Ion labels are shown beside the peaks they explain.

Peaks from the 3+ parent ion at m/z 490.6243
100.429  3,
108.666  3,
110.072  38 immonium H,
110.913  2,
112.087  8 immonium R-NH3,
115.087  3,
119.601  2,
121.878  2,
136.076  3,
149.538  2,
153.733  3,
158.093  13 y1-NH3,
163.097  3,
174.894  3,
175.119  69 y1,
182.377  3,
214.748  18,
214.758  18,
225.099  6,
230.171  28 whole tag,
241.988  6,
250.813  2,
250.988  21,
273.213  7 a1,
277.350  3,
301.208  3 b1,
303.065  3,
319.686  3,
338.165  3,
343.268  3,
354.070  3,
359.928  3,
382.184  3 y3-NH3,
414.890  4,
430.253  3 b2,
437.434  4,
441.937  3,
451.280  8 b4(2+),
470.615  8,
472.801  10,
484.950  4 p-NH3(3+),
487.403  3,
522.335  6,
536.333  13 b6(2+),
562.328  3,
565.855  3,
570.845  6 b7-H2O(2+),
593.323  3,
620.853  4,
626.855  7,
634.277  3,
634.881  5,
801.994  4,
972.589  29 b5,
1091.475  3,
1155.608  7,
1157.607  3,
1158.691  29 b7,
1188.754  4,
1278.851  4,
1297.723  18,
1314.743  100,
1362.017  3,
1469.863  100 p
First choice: (tmt)-AEK(tmt)NAVSHR
Chance of being right: 99%
Chemical formula: C57[13C]8H110N18[15N]2O18
Calculated monoisotopic mass: 1468.8516 Da
Precursor mass error: -0.4 ppm
Intensity explained: 52%
Protein: Inosine triphosphate pyrophosphatase (ITPA, Q9BY32)

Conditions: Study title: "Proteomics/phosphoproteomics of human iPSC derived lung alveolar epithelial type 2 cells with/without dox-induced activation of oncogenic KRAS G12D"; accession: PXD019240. organism=Homo sapiens. Sample conditions: strain: iPSC line with NKX2-1 GFP and SFTPC tdTomato reporters; material: iPSC-derived alveolar epithelial type 2 cells; genotype: doxycycline-inducible KRAS G12D in AAVS1; extract: whole proteome; tmt mix: doxycycline vs vehicle. The peptides result from digestion with trypsin. The experiment used Q Exactive HF-X as its mass spectrometer. Charge deconvolution was applied to those fragments whose charge was readable.